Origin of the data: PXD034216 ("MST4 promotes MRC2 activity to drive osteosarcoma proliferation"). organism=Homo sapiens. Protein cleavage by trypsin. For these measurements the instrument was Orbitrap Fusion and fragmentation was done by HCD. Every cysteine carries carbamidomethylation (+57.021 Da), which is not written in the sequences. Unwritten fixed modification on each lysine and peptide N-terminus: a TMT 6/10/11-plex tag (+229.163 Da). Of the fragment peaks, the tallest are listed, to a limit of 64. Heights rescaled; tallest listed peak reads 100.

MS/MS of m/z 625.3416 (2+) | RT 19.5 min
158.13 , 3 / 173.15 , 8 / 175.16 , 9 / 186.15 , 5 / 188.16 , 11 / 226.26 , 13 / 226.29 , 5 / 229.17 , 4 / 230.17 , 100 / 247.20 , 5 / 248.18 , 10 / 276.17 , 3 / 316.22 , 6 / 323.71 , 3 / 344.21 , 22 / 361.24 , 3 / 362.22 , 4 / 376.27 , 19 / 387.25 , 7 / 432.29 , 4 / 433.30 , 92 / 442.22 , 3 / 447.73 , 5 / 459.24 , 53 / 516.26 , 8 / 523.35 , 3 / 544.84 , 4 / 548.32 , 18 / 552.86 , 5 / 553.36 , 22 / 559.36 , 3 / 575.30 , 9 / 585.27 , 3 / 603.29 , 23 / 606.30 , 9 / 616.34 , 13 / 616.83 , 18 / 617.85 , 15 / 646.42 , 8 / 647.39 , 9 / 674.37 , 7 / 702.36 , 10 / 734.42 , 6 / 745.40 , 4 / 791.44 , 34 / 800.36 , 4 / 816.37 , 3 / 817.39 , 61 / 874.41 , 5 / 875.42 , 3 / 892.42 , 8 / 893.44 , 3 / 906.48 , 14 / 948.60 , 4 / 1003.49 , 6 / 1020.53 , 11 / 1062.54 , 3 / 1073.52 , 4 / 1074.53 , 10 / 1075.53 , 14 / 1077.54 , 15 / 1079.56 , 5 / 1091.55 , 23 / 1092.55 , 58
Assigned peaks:
m/z 376.27: y1
m/z 433.30: y2
m/z 548.32: y3
m/z 647.39: y4
m/z 734.42: y5
m/z 791.44: y6
m/z 906.48: y7
m/z 344.21: b1
m/z 459.24: b2
m/z 516.26: b3
m/z 603.29: b4
m/z 702.36: b5
m/z 817.39: b6
m/z 874.41: b7
m/z 585.27: b4-18
m/z 800.36: b6-17
m/z 316.22: a1
m/z 575.30: a4
m/z 674.37: a5
m/z 616.83: p-17(2+)
m/z 230.17: cleaved tag
Top candidate: NDGSVDGK
Probability correct: 0.65
Also possible: NDGSVGDK, probability 0.05
Measured neutral mass: 1248.669 Da